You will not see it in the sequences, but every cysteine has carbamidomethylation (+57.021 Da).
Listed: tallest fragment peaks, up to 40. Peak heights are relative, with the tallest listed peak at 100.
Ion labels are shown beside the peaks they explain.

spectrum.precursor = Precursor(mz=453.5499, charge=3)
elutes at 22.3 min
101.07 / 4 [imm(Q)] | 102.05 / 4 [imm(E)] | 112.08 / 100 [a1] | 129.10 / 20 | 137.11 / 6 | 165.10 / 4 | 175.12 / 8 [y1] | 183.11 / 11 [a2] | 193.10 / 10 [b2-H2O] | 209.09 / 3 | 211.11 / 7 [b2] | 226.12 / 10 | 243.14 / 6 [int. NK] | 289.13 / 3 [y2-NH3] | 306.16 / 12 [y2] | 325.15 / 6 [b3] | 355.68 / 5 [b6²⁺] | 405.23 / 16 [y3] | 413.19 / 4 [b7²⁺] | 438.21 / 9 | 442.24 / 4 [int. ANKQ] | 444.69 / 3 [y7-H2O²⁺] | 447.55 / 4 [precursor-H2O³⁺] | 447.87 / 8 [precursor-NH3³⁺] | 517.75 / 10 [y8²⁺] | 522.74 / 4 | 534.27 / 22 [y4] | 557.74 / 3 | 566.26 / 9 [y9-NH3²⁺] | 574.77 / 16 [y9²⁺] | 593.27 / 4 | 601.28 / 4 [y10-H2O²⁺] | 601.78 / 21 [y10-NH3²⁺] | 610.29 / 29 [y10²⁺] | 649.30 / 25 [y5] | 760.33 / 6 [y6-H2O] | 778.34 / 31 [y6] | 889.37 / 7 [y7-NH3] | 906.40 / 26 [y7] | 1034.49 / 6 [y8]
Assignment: (+42.01)-PANKQEDEVMR
P(correct): 0.99
Mods: acetylation on the N-terminus | Chemical formula: C55H91N17O21S | Theoretical neutral mass: 1357.6296 Da | Error: -1.3 ppm | Protein match: Actin-related protein 2/3 complex subunit 3 (ARPC3, O15145) | Residues: 120-130

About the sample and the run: Derived from Homo sapiens. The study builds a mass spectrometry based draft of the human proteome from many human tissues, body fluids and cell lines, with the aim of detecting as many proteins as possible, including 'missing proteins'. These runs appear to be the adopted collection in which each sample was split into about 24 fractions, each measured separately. Peptides were produced with trypsin as the protease. Fragmentation mode: HCD.